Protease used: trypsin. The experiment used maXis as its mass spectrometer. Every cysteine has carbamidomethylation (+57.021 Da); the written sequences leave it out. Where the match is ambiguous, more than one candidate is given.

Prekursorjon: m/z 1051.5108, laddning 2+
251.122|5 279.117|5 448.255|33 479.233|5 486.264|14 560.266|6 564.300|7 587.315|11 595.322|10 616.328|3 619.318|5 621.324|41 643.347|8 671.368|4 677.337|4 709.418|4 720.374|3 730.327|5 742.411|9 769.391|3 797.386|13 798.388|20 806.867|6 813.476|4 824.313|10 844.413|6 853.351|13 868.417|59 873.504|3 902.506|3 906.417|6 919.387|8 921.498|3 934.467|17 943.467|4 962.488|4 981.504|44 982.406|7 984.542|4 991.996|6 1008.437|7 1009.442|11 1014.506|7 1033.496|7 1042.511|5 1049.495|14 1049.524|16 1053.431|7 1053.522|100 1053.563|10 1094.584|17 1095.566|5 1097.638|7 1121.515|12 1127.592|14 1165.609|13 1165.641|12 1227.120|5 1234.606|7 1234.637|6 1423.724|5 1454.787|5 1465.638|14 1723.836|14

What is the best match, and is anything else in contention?
1. MFVTDDDLALLADSFPGFK (confidence 99%)

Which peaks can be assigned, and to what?
251.122 → a2
279.117 → b2
448.255 → y4
479.233 → b4
595.322 → y5
797.386 → y7
824.313 → b7
868.417 → y8
919.387 → b8-18
981.504 → y9
1008.437 → b9
1042.511 → precursor-18^2
1094.584 → y10
1121.515 → b10
1165.609 → y11
1234.606 → b11
Another precursor seems to contribute: KIEDSIEQAIQWLEGNQLAEADEFEDK, charge 3, m/z 1050.17; its peaks: y7 853.351, b8 943.467, y8 982.406, b9 1014.506, y9 1053.431, b10 1127.592, y13 1465.638